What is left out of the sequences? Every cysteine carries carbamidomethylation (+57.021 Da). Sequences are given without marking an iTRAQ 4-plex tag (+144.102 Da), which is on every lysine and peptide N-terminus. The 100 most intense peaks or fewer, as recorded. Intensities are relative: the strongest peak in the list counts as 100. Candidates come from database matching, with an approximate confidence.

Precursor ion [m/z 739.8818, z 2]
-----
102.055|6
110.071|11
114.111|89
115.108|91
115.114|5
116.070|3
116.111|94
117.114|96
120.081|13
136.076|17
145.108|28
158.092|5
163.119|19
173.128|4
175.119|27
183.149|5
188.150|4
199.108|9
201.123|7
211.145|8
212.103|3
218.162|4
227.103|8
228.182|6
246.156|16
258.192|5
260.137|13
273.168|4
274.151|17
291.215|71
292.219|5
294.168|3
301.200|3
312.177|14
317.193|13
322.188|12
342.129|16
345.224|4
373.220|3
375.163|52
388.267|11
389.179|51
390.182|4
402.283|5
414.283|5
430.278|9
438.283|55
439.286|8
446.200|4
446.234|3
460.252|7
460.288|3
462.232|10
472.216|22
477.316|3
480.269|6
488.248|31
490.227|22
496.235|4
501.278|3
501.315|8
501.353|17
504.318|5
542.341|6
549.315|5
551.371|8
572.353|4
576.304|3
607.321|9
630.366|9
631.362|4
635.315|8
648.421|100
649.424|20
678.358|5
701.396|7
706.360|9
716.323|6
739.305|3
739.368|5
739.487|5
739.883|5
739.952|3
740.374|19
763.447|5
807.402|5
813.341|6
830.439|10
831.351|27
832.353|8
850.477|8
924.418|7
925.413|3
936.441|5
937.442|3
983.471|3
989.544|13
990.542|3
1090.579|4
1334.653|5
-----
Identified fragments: 291.215 = y1, 438.283 = y2, 551.371 = y3, 648.421 = y4, 763.447 = y5, 989.544 = y7, 274.151 = b1, 389.179 = b2, 490.227 = b3, 716.323 = b5, 831.351 = b6, 373.220 = y5-H2O²⁺, 472.216 = b3-H2O, 813.341 = b6-H2O, 246.156 = a1, 462.232 = a3, 739.883 = p²⁺, 183.149 = int(PL-CO), 199.108 = int(TP), 211.145 = int(PL), 227.103 = int(PE), 342.129 = int(PED), 102.055 = imm E, 120.081 = imm F, 145.108 = tag ion, 114.111 = tag reporter, 115.108 = tag reporter, 115.114 = tag reporter, 116.111 = tag reporter, 117.114 = tag reporter, 292.219 = y1 13C, 390.182 = b2 13C, 439.286 = y2 13C, 649.424 = y4 13C, 832.353 = b6 13C, 990.542 = y7 13C
Best hit: EDTPEDPLFK
P(correct): 99%
Mods: only the fixed ones
Calculated monoisotopic mass: 1477.7544 Da
Precursor mass error: -3.6 ppm
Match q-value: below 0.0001
Protein: Dehydrogenase/reductase SDR family member 1 (Dhrs1, Q99L04)
Position in protein: 208-217
Species: Mus musculus

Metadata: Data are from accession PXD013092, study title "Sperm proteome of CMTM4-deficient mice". Derived from Mus musculus. Conditions of this sample: material: sperm; itraq mix: Cmtm4 knockout and wild type. The peptides come from proteins digested with trypsin. The spectra were recorded on Q Exactive.